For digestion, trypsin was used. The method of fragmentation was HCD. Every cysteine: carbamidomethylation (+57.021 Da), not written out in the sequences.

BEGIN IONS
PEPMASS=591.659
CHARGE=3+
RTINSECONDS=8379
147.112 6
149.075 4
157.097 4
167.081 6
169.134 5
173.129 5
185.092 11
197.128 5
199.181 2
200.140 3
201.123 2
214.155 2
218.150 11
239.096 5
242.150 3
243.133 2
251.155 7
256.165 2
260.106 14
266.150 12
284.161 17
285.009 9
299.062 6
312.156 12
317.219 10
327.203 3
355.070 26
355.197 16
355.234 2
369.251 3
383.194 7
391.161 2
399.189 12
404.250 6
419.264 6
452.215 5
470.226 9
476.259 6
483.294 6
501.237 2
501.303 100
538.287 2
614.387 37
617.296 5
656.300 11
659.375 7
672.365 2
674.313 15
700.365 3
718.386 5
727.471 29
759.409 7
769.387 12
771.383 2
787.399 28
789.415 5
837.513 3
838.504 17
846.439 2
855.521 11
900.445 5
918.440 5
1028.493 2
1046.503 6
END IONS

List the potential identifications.
SPVDAFGLMQLLPSVAK (high, 99%)

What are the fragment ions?
501.303 y5, 614.387 y6, 727.471 y7, 787.399 b8, 284.161 b3, 838.504 y8-17, 355.197 internal-PSVA, 674.313 b7, 260.106 internal-MQ, 312.156 internal-PVD, 266.150 b3-18, 399.189 b4, 769.387 b8-18, 218.150 y2, 185.092 b2, 656.300 b7-18, 317.219 y3, 470.226 b5, 759.409 a8, 383.194 internal-PVDA, 251.155 y5(2+), 1046.503 b10, 147.112 y1, 419.264 y8-18(2+), 483.294 y5-18, 404.250 y4, 167.081 b2-18, 918.440 b9, 197.128 internal-PV, 617.296 b6, 452.215 b5-18, 169.134 internal-PV-28, 157.097 a2, 837.513 y8-18, 242.150 y5-18(2+), 200.140 y2-18, 355.234 y7-18(2+), 201.123 y2-17, 391.161 internal-DAFG, 1028.493 b10-18, 256.165 a3

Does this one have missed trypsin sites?
Missed cleavages: none.